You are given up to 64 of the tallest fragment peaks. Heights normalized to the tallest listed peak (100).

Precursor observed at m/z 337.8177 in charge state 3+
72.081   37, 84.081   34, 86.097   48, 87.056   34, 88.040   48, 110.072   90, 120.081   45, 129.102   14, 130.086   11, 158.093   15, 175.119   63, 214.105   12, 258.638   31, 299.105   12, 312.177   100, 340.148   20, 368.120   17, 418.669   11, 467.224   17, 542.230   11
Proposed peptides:
* NAFHDDHR (0.99)
Formula: C42H58N16O14
Precursor error: -0.6 ppm
Bond coverage: 5 of 7
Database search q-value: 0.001
Source protein: Protein SUR7 (SUR7, P54003)
Species: Saccharomyces cerevisiae
Neutral mass: 1010.431 Da
Peak annotations:
m/z 87.056: a1
m/z 88.040: imm(D)
m/z 110.072: imm(H)
m/z 120.081: imm(F)
m/z 158.093: a2
m/z 175.119: y1
m/z 214.105: y3++
m/z 312.177: y2
m/z 340.148: y5++
m/z 368.120: internal-HDD
m/z 542.230: y4

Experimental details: Species of origin: Saccharomyces cerevisiae. Conditions of this sample: material: whole cell lysate, affinity pulldown eluate; medium: YPD; time: mid-exponential phase. Digest: trypsin. Spectra were acquired on Q Exactive.